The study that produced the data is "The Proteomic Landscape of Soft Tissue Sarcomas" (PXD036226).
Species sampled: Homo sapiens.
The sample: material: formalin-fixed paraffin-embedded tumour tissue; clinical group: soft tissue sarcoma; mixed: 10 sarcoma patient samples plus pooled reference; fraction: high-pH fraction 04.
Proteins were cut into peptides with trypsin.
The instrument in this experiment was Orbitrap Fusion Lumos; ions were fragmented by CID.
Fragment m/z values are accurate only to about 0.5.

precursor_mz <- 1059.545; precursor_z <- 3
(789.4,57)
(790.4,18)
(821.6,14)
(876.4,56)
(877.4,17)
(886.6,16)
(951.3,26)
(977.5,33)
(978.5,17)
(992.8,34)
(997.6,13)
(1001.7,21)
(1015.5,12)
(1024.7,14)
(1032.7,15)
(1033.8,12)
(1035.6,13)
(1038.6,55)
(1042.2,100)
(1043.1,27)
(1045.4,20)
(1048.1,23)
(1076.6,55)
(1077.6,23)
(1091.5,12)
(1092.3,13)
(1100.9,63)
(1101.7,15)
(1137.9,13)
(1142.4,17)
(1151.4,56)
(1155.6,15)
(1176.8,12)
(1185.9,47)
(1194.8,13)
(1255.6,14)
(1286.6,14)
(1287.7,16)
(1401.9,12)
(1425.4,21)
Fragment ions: y7 789.4, y7 isotope 790.4, y8 876.4, y8 isotope 877.4, b12^2 886.6, b13^2 951.3, y9 977.5, y9 isotope 978.5, b7 997.6, b14^2 1001.7, b15-H2O^2 1042.2, y10 1076.6, y10 isotope 1077.6, b16^2 1100.9, b17^2 1151.4, b9 1155.6, b18^2 1194.8, b10 1286.6, b22^2 1401.9
Suggested sequence: (tmt)-GQPLC(cam)VLSAMK(bio)METVVTSPMEGTVR
Est. probability: 40%